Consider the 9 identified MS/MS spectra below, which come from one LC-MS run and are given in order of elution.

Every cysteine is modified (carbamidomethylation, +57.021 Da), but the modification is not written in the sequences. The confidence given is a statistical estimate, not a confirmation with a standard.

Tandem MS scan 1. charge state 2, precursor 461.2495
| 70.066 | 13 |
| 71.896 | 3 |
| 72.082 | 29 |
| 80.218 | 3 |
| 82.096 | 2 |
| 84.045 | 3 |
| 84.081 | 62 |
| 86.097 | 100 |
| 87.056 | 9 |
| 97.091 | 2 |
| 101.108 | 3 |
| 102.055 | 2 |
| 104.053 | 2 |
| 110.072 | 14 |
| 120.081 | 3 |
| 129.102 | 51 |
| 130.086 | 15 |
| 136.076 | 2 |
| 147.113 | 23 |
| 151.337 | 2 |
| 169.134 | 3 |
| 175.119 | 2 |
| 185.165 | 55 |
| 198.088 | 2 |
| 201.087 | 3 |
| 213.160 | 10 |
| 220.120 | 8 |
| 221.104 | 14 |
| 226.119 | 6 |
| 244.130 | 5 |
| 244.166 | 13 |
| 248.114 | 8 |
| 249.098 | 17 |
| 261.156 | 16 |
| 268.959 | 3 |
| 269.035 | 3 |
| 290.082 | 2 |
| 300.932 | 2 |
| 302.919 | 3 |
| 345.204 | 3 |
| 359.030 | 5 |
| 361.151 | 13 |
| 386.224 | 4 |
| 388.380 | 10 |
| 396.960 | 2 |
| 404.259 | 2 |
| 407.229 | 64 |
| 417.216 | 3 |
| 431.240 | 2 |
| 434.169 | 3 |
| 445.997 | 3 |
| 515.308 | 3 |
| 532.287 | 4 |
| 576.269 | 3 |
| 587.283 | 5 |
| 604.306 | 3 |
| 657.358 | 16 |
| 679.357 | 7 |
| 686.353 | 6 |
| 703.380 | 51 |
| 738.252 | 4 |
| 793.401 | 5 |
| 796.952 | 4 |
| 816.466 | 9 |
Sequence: KNFTHFK (90%)
Explained intensity: 27%
Precursor neutral mass: 920.484 Da
Fragment matches:
m/z 84.081: imm. K-NH3
m/z 87.056: imm. N
m/z 101.108: a1
m/z 110.072: imm. H
m/z 120.081: imm. F
m/z 129.102: y1-H2O
m/z 130.086: y1-NH3
m/z 147.113: y1
m/z 226.119: b2-NH3
m/z 431.240: y3
m/z 532.287: y4
m/z 679.357: y5
m/z 793.401: y6

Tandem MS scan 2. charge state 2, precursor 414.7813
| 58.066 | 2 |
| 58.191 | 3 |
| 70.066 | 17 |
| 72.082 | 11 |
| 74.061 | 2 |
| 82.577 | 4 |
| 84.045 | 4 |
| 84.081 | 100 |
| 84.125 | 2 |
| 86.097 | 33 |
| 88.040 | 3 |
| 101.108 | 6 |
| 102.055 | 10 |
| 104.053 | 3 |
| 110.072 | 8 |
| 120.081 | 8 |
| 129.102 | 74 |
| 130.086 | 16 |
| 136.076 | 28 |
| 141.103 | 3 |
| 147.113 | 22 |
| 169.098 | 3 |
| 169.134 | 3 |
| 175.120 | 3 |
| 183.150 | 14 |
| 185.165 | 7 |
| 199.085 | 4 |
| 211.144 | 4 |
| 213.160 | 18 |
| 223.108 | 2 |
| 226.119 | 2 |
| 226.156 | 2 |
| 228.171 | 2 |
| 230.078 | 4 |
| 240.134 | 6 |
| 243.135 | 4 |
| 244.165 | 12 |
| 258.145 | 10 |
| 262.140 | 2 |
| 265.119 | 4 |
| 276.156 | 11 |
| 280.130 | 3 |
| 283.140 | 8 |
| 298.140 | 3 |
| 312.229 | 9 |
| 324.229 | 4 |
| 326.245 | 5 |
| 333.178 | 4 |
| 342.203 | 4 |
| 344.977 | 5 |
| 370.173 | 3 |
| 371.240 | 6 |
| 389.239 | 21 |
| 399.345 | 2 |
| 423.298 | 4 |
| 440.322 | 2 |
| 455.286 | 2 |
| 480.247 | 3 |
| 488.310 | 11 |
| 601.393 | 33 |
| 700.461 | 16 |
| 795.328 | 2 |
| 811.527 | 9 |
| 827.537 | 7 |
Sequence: KVIVLEK (99%)
Explained intensity: 64%
Precursor neutral mass: 827.548 Da
Fragment matches:
m/z 72.082: imm. V
m/z 84.045: imm. E-H2O
m/z 84.081: imm. K-NH3
m/z 86.097: imm. L/I
m/z 101.108: a1
m/z 102.055: imm. E
m/z 129.102: y1-H2O
m/z 130.086: y1-NH3
m/z 147.113: y1
m/z 211.144: b2-NH3
m/z 228.171: b2
m/z 258.145: y2-H2O
m/z 276.156: y2
m/z 312.229: int. VIV
m/z 324.229: b3-NH3
m/z 326.245: int. IVL
m/z 342.203: int. VLE
m/z 389.239: y3
m/z 423.298: b4-NH3
m/z 440.322: b4
m/z 455.286: int. IVLE
m/z 488.310: y4
m/z 601.393: y5
m/z 700.461: y6

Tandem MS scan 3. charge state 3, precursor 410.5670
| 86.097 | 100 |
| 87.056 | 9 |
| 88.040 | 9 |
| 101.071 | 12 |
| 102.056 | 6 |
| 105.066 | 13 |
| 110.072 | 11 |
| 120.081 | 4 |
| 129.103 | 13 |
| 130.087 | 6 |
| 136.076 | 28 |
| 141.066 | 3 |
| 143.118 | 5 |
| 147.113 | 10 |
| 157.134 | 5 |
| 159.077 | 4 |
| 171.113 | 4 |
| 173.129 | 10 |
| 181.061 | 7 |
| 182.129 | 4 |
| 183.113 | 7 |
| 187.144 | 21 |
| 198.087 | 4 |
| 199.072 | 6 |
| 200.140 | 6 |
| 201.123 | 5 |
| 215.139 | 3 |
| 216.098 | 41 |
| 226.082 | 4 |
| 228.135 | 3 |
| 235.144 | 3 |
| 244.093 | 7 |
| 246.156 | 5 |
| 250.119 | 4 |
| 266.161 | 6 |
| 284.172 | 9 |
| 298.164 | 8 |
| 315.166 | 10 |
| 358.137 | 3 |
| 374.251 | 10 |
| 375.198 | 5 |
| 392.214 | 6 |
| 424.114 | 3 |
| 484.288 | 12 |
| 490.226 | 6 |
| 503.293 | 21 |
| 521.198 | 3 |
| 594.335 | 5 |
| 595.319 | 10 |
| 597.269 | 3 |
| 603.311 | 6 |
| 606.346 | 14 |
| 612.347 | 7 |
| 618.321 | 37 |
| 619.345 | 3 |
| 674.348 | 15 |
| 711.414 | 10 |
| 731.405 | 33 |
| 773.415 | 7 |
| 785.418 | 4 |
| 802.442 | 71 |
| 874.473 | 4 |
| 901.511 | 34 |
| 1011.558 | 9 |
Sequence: ISQVALDEARK (99%)
Explained intensity: 62%
Precursor neutral mass: 1228.679 Da
Fragment matches:
m/z 86.097: imm. L/I
m/z 88.040: imm. D
m/z 101.071: imm. Q
m/z 102.056: imm. E
m/z 129.103: y1-H2O
m/z 130.087: y1-NH3
m/z 143.118: int. VA-CO
m/z 147.113: y1
m/z 171.113: int. VA
m/z 173.129: a2
m/z 183.113: b2-H2O
m/z 198.087: int. SQ-H2O
m/z 200.140: int. QV-CO
m/z 201.123: b2
m/z 216.098: int. SQ
m/z 228.135: int. QV
m/z 315.166: int. SQV
m/z 374.251: y3
m/z 503.293: y4
m/z 618.321: y5
m/z 731.405: y6
m/z 785.418: y7-NH3
m/z 802.442: y7
m/z 901.511: y8
m/z 1011.558: y9-H2O
Further peaks fit a co-eluting peptide: NENYVQSLHK, 3+, precursor 411.21. Ions: b2 244.093, y2 284.172, b3 358.137, y4 484.288, b4 521.198, y5 612.347, y6 711.414, y7 874.473

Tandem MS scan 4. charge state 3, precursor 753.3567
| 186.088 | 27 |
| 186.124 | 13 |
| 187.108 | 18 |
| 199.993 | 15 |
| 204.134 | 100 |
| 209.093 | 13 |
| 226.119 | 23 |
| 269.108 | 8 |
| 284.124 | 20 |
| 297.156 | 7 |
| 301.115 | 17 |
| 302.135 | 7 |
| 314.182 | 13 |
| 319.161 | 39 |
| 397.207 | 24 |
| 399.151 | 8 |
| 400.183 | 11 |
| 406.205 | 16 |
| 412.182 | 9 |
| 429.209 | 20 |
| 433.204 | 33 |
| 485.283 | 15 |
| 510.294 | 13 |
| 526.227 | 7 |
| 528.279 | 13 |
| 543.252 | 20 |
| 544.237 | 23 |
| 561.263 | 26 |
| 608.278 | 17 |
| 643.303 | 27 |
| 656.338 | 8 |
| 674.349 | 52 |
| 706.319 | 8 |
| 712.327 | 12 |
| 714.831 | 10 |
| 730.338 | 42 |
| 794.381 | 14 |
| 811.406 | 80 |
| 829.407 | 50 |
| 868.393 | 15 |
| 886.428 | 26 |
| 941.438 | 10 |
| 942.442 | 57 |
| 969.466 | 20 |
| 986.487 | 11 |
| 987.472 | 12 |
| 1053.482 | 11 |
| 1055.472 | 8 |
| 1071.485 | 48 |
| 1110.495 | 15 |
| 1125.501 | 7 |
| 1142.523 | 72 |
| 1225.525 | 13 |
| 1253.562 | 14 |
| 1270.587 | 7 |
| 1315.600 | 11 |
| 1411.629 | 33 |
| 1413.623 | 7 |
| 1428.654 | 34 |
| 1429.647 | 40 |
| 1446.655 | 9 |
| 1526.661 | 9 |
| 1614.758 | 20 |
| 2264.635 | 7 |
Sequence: KNADVDSVGTQADM[+15.9949]HLQNNGK (90%)
Explained intensity: 47%
Precursor neutral mass: 2257.048 Da
Fragment matches:
m/z 186.088: int. NA
m/z 186.124: y2-H2O
m/z 187.108: y2-NH3
m/z 204.134: y2
m/z 226.119: b2-NH3
m/z 284.124: int. VDS-H2O
m/z 297.156: b3-NH3
m/z 301.115: int. NAD
m/z 302.135: int. VDS
m/z 314.182: b3
m/z 397.207: y7-NH3(2+)
m/z 400.183: int. NADV
m/z 406.205: b8-H2O(2+)
m/z 412.182: b4-NH3
m/z 429.209: b4
m/z 528.279: b5
m/z 543.252: y5-NH3
m/z 643.303: b6
m/z 656.338: y6-NH3
m/z 706.319: y13-H2O(2+)
m/z 712.327: b7-H2O
m/z 730.338: b7
m/z 829.407: b8
m/z 886.428: b9
m/z 969.466: b10-H2O
m/z 987.472: b10
m/z 1125.501: y10-H2O
m/z 1253.562: y11-H2O
m/z 1411.629: y13-H2O
m/z 1429.647: y13

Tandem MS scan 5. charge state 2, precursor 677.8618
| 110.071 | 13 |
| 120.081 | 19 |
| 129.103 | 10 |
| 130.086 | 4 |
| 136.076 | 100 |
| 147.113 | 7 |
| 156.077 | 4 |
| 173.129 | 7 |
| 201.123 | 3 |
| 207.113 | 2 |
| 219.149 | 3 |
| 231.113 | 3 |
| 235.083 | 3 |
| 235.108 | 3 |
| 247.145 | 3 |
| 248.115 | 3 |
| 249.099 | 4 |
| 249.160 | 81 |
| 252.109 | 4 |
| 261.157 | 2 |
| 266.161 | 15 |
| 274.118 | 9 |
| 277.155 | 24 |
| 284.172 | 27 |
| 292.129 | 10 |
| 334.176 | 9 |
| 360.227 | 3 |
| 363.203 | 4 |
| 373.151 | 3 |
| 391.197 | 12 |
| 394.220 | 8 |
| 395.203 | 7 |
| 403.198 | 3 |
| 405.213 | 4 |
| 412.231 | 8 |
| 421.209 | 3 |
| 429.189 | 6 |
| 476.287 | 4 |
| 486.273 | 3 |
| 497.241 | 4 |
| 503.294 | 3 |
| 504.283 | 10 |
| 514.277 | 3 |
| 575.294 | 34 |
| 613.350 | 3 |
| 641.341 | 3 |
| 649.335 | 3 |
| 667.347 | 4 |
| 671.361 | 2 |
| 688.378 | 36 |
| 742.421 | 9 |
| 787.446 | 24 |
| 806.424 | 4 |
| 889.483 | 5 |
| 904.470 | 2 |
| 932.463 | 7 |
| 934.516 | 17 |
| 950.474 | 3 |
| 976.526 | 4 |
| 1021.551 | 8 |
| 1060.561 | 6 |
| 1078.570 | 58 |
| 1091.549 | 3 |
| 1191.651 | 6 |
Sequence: YLGSFVIYQHK (99%)
Explained intensity: 84%
Precursor neutral mass: 1353.709 Da
Fragment matches:
m/z 110.071: imm. H
m/z 120.081: imm. F
m/z 129.103: y1-H2O
m/z 130.086: y1-NH3
m/z 136.076: imm. Y
m/z 147.113: y1
m/z 207.113: int. SF-CO
m/z 219.149: int. FV-CO
m/z 235.108: int. SF
m/z 247.145: int. FV
m/z 249.160: a2
m/z 266.161: y2-H2O
m/z 277.155: b2
m/z 284.172: y2
m/z 292.129: int. YQ
m/z 334.176: b3
m/z 360.227: int. FVI
m/z 391.197: int. GSFV
m/z 394.220: y3-H2O
m/z 395.203: y3-NH3
m/z 403.198: b4-H2O
m/z 405.213: int. IYQ
m/z 412.231: y3
m/z 421.209: b4
m/z 429.189: int. YQH
m/z 504.283: int. VIYQ
m/z 575.294: y4
m/z 649.335: b6-H2O
m/z 667.347: b6
m/z 688.378: y5
m/z 787.446: y6
m/z 934.516: y7
m/z 1021.551: y8
m/z 1060.561: y9-H2O
m/z 1078.570: y9
m/z 1191.651: y10

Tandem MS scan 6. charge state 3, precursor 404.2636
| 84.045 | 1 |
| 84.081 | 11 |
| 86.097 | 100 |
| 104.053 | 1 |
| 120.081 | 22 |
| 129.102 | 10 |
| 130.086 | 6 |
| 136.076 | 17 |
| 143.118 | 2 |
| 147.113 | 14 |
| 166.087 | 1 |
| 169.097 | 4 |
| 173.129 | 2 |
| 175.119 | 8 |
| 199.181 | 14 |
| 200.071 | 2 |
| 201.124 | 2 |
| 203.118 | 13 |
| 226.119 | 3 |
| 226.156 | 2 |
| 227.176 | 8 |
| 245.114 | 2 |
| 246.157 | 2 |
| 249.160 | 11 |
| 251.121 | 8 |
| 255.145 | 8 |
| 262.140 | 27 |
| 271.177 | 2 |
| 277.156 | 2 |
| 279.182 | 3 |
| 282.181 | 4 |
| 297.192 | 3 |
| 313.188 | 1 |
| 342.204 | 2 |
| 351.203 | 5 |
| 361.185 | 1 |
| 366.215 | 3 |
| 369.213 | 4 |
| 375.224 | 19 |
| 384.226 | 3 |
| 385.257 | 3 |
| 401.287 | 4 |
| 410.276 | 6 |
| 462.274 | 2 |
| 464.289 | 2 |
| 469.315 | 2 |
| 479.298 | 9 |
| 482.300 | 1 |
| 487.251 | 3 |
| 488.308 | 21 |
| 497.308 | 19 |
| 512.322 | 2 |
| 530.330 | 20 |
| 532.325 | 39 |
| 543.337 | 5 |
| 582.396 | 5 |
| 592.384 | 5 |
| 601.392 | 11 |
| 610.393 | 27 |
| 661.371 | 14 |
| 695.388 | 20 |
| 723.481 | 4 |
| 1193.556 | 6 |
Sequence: KPAISILLIDK (99%)
Explained intensity: 62%
Precursor neutral mass: 1209.769 Da
Fragment matches:
m/z 84.081: imm. K-NH3
m/z 86.097: imm. L/I
m/z 129.102: y1-H2O
m/z 130.086: y1-NH3
m/z 147.113: y1
m/z 169.097: int. PA
m/z 173.129: int. IS-CO
m/z 199.181: int. IL-CO
m/z 201.124: int. IS
m/z 226.156: b2
m/z 227.176: int. IL
m/z 245.114: y2-NH3
m/z 249.160: b5(2+)
m/z 262.140: y2
m/z 279.182: b3-H2O
m/z 282.181: int. PAI
m/z 297.192: b3
m/z 342.204: int. LID
m/z 369.213: int. PAIS
m/z 375.224: y3
m/z 410.276: b4
m/z 469.315: a5
m/z 479.298: b5-H2O
m/z 482.300: int. PAISI
m/z 488.308: y4
m/z 497.308: b5
m/z 582.396: a6
m/z 592.384: b6-H2O
m/z 601.392: y5
m/z 610.393: b6
m/z 723.481: b7

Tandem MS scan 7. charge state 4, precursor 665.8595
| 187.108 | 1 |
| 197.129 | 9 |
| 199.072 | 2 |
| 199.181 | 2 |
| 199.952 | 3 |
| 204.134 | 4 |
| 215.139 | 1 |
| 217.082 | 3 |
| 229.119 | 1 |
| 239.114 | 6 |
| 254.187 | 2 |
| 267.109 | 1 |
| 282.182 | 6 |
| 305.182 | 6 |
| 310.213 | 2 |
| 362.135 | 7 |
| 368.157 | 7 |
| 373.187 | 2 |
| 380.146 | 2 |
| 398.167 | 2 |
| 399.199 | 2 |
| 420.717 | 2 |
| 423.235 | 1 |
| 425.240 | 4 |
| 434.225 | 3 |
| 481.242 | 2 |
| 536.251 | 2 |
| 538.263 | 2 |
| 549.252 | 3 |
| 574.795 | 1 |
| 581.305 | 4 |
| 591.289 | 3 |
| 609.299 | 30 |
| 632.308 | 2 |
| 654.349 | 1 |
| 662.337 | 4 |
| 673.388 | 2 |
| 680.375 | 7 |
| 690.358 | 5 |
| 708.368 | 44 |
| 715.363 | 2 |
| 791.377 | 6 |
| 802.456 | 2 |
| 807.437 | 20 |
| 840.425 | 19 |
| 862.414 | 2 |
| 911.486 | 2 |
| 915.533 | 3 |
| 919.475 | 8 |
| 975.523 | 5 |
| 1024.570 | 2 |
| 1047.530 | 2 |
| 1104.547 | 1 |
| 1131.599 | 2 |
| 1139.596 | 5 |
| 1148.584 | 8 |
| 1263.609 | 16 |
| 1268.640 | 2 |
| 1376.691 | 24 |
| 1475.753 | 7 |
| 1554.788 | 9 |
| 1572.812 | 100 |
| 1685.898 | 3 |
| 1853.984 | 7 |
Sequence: THELGAVVPAIPVIDTQKEIDETGK (99%)
Explained intensity: 82%
Precursor neutral mass: 2659.409 Da
Fragment matches:
m/z 187.108: y2-NH3
m/z 197.129: int. VP
m/z 199.072: int. DT-H2O
m/z 204.134: y2
m/z 217.082: int. DT
m/z 229.119: int. ID
m/z 239.114: b2
m/z 267.109: int. HE
m/z 282.182: int. PAI
m/z 305.182: y3
m/z 310.213: int. IPV
m/z 368.157: b3
m/z 425.240: int. PVID
m/z 434.225: y4
m/z 481.242: b4
m/z 538.263: b5
m/z 549.252: y5
m/z 574.795: y10(2+)
m/z 581.305: a6
m/z 591.289: b6-H2O
m/z 609.299: b6
m/z 632.308: y11(2+)
m/z 654.349: int. PVIDTQ
m/z 662.337: y6
m/z 680.375: a7
m/z 690.358: b7-H2O
m/z 708.368: b7
m/z 791.377: y7
m/z 807.437: b8
m/z 919.475: y8
m/z 975.523: b10
m/z 1047.530: y9
m/z 1148.584: y10
m/z 1263.609: y11
m/z 1376.691: y12
m/z 1475.753: y13
m/z 1572.812: y14
m/z 1685.898: y15
m/z 1853.984: y17

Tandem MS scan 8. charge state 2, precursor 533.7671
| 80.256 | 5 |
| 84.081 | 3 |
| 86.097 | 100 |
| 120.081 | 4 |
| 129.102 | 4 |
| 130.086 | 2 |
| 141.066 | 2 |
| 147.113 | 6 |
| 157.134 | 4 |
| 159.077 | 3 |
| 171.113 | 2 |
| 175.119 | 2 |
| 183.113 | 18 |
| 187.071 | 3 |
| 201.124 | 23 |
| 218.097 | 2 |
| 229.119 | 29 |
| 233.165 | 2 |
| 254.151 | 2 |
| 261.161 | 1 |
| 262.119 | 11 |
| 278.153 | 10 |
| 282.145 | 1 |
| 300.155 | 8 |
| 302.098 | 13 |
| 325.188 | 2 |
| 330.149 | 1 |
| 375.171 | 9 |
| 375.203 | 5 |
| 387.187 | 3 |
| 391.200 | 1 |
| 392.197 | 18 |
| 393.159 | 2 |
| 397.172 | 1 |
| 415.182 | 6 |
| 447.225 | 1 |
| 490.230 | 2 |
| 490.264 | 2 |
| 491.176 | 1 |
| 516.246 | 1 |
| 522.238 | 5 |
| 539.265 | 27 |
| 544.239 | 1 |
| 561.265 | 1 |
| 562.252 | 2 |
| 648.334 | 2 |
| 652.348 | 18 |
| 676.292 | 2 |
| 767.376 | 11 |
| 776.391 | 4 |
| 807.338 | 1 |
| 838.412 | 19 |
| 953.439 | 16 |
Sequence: LDADIFNMK (99%)
Explained intensity: 86%
Precursor neutral mass: 1065.520 Da
Fragment matches:
m/z 84.081: imm. K-NH3
m/z 86.097: imm. L/I
m/z 120.081: imm. F
m/z 129.102: y1-H2O
m/z 130.086: y1-NH3
m/z 147.113: y1
m/z 159.077: int. DA-CO
m/z 187.071: int. DA
m/z 201.124: a2
m/z 229.119: b2
m/z 233.165: int. IF-CO
m/z 261.161: int. IF
m/z 262.119: int. FN
m/z 278.153: y2
m/z 282.145: b3-H2O
m/z 300.155: b3
m/z 302.098: int. DAD
m/z 375.171: y3-NH3
m/z 375.203: int. IFN
m/z 387.187: a4
m/z 392.197: y3
m/z 393.159: int. FNM
m/z 397.172: b4-H2O
m/z 415.182: b4
m/z 447.225: int. ADIF
m/z 490.230: int. DIFN
m/z 522.238: y4-NH3
m/z 539.265: y4
m/z 652.348: y5
m/z 767.376: y6
m/z 838.412: y7
m/z 953.439: y8

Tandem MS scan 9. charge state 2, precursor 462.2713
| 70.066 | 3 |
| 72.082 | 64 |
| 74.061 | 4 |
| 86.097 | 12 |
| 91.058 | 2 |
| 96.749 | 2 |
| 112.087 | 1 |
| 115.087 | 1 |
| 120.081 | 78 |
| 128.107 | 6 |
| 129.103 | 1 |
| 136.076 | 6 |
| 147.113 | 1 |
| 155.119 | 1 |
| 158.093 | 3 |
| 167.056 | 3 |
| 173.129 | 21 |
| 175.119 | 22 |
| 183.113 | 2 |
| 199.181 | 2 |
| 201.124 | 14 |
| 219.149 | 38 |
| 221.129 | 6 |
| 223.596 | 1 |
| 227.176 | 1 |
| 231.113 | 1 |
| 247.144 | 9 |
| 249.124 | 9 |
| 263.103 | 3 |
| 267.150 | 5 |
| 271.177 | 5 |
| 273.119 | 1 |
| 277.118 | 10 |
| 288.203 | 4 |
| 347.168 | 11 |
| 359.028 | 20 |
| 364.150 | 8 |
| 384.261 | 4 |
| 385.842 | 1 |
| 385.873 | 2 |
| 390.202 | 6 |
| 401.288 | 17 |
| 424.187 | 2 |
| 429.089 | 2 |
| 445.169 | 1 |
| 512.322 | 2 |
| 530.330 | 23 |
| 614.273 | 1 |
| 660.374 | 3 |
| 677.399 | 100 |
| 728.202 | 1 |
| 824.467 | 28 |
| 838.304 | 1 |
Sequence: VFFELLR (99%)
Explained intensity: 77%
Precursor neutral mass: 922.528 Da
Fragment matches:
m/z 72.082: imm. V
m/z 86.097: imm. L/I
m/z 112.087: imm. R-NH3
m/z 120.081: imm. F
m/z 158.093: y1-NH3
m/z 175.119: y1
m/z 199.181: int. LL-CO
m/z 219.149: a2
m/z 227.176: int. LL
m/z 247.144: b2
m/z 249.124: int. FE-CO
m/z 271.177: y2-NH3
m/z 277.118: int. FE
m/z 288.203: y2
m/z 384.261: y3-NH3
m/z 390.202: int. FEL
m/z 401.288: y3
m/z 424.187: int. FFE
m/z 512.322: y4-H2O
m/z 530.330: y4
m/z 660.374: y5-NH3
m/z 677.399: y5
m/z 824.467: y6

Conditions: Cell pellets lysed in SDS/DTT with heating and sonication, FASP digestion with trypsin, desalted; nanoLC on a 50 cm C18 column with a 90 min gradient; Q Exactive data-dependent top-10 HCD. Experimental condition: organism: Treponema phagedenis; material: cell pellet. The proteins were cleaved with trypsin. What were the spectra measured on? Q Exactive.